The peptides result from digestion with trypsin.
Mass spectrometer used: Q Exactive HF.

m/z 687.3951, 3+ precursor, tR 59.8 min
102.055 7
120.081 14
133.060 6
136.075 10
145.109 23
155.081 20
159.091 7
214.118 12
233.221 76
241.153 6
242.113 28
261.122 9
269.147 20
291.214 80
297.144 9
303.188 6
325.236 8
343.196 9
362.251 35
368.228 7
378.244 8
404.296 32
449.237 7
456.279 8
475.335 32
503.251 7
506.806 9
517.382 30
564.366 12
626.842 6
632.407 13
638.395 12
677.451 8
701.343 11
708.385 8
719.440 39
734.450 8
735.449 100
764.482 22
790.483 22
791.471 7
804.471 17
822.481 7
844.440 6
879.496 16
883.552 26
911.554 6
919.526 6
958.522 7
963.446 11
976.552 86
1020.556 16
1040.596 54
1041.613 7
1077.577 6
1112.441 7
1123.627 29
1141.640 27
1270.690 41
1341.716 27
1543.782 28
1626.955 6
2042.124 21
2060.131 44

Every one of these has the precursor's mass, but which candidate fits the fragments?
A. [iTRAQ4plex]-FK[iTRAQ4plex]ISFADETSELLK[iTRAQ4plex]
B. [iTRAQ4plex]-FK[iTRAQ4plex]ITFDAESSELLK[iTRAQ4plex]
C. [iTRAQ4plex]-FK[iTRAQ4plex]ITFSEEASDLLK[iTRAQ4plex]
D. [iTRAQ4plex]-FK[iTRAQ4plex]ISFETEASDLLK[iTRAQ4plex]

Candidate D. Matches (b and y ions) = 9 for A, 8 for B, 14 for C and 18 for D.

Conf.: 0.99
Identified fragments:
mz,ion
102.055,imm. E
120.081,imm. F
145.109,intact tag
291.214,y1
404.296,y2
456.279,b5^2
517.382,y3
564.366,b2
626.842,b8-18^2
632.407,y4
677.451,b3
719.440,y5
764.482,b4
790.483,y6
911.554,b5
919.526,y7
1020.556,y8
1040.596,b6
1123.627,b7-18
1141.640,b7
1270.690,b8
1341.716,b9
1543.782,b11